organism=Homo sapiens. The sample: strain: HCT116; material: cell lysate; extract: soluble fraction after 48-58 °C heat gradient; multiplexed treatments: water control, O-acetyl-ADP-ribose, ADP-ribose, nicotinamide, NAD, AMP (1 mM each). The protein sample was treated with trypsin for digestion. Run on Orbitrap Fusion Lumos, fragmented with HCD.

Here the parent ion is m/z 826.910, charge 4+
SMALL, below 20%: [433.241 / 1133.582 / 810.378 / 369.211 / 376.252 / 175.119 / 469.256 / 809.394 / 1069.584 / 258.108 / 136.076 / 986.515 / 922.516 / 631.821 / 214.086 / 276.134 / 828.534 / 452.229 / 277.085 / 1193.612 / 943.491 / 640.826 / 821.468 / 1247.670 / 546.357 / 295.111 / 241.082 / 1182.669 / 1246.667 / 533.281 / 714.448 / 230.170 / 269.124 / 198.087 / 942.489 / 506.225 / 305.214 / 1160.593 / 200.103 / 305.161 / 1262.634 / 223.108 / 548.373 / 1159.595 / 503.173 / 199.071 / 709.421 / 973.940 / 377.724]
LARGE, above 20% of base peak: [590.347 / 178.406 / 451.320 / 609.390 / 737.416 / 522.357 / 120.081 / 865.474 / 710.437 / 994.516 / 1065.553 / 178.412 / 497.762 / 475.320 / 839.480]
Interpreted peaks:
451.320 → y1 +K[+304.2071]
522.357 → y2 +A
609.390 → y3 +S
710.437 → y4 +T
839.480 → y5 +E
986.515 → y6 +M[+15.9949]
1133.582 → y7 +F
1246.667 → y8 +L
376.252 → b1 +[+304.2071]-A
475.320 → b2 +V
590.347 → b3 +D
737.416 → b4 +F
865.474 → b5 +Q
994.516 → b6 +E
1065.553 → b7 +A
1193.612 → b8 +Q
821.468 → y5-H2O
922.516 → y6-CH4SO
1069.584 → y7-CH4SO
1182.669 → y8-CH4SO
1262.634 → b9-H2O
709.421 → a4
200.103 → AQ internal
258.108 → QE internal
276.134 → FQ internal
277.085 → M[+15.9949]E internal
295.111 → FM[+15.9949] internal
120.081 → immonium F
136.076 → immonium Y
305.214 → tag ion
1247.670 → y8 isotope
Putative peptide: [+304.2071]-AVDFQEAQSYADDNSLLFM[+15.9949]ETSAK[+304.2071], confident
Modified residues: a TMTpro tag on the N-terminus, oxidation on M19 and a TMTpro tag on K24 | Protein: Ras-related protein Rab-5A (RAB5A, P20339) | Species: Homo sapiens | Order taken from the database: S9-L16